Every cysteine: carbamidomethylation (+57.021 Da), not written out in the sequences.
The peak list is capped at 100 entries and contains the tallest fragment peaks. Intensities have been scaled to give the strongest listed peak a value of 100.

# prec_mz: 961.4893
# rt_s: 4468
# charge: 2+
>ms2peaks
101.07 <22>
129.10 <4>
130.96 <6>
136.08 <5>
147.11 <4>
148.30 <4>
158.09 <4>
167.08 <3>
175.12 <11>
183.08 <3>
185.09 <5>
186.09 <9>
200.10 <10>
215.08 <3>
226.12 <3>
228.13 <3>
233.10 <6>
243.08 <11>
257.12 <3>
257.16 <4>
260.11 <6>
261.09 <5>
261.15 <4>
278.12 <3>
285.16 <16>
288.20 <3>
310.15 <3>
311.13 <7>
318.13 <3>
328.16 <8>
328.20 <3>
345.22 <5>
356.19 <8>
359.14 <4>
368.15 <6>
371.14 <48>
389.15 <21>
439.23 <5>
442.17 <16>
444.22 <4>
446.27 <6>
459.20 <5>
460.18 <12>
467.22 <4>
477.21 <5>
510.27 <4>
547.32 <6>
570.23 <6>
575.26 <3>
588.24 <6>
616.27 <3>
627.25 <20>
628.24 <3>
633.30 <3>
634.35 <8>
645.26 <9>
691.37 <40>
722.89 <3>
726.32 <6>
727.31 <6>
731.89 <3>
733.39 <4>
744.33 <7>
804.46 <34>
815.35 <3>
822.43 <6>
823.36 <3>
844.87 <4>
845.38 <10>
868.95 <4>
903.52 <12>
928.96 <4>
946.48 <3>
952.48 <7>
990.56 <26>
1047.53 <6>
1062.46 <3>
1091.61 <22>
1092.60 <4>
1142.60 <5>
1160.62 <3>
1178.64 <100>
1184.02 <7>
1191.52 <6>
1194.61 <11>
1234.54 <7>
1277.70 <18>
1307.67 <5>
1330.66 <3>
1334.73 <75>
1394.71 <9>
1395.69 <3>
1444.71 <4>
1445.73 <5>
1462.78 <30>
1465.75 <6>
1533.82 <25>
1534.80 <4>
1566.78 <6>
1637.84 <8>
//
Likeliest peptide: EMQAQGVSTSVLGSTTGIR (confident)
Modified residues: none
Error: +3.4 ppm
Explained intensity: 75%
Protein: ADP-ribosylation factor (MARPO_0013s0061, A0A2R6XI93)
Residues: 179-197
Species: Marchantia polymorpha
Measured neutral mass: 1920.964 Da
Marked peaks: 175.12 (y1) | 288.20 (y2) | 345.22 (y3) | 446.27 (y4) | 547.32 (y5) | 634.35 (y6) | 691.37 (y7) | 804.46 (y8) | 903.52 (y9) | 990.56 (y10) | 1091.61 (y11) | 1178.64 (y12) | 1277.70 (y13) | 1334.73 (y14) | 1462.78 (y15) | 1533.82 (y16) | 261.09 (b2) | 389.15 (b3) | 460.18 (b4) | 588.24 (b5) | 645.26 (b6) | 744.33 (b7) | 158.09 (y1-NH3) | 328.20 (y3-NH3) | 1160.62 (y12-H2O) | 722.89 (y15-H2O^2) | 822.43 (y17-H2O^2) | 243.08 (b2-H2O) | 371.14 (b3-H2O) | 442.17 (b4-H2O) | 570.23 (b5-H2O) | 627.25 (b6-H2O) | 628.24 (b6-NH3) | 726.32 (b7-H2O) | 727.31 (b7-NH3) | 233.10 (a2) | 952.48 (prec-H2O^2) | 186.09 (int(QG)) | 200.10 (int(QA)) | 257.12 (int(AQG)) | 260.11 (int(MQ)) | 285.16 (int(QGV)) | 328.16 (int(QAQ)) | 356.19 (int(AQGV)) | 459.20 (int(MQAQ)) | 101.07 (Q immonium)

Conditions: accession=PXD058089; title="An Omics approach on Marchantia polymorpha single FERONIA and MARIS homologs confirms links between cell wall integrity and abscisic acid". Taxonomy: Marchantia polymorpha. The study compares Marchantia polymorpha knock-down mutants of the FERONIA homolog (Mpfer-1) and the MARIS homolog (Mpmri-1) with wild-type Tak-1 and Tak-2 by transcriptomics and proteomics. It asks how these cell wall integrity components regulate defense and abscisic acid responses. Sample details: run type: fraction series; material: thallus with rhizoids; pooled conditions: Tak-1, Tak-2, Mpfer-1, Mpmri-1; extract: strong cation exchange fractionation; fraction: SCX fraction 5. Protease for the digest: trypsin. How were the spectra acquired? On Q Exactive Plus, using HCD.